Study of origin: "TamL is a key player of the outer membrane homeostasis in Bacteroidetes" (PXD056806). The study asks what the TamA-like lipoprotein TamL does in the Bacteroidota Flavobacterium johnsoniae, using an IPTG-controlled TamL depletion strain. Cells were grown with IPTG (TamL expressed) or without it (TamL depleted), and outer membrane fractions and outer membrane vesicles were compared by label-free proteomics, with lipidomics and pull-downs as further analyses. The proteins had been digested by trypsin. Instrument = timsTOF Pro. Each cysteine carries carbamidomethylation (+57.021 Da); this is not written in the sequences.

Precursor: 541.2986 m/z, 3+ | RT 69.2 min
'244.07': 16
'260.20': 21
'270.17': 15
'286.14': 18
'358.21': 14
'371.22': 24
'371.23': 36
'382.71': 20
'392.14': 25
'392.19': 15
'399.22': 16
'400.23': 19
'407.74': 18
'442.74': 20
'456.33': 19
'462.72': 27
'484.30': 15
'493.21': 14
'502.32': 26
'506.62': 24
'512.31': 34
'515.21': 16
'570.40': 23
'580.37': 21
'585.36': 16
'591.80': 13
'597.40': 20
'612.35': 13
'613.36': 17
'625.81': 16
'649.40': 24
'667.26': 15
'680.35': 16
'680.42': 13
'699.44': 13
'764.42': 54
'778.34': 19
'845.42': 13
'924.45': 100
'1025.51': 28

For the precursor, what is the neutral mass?
1620.874 Da, where the mass equals 3 times (m/z − 1.00728).

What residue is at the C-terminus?
Lysine (K)

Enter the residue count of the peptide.
Length: 13 residues.

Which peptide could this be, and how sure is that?
1. IKEIITCDFEIIK: 99%

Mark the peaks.
m/z 260.20: y2
m/z 502.32: y4
m/z 649.40: y5
m/z 764.42: y6
m/z 382.71: y6++
m/z 924.45: y7
m/z 462.72: y7++
m/z 1025.51: y8
m/z 371.23: b3
m/z 597.40: b5
m/z 580.37: b5-NH3
m/z 680.42: b6-H2O

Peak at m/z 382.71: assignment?
m/z 382.71 is identified as y6++, representing the last 6 residues (DFEIIK), charge 2+.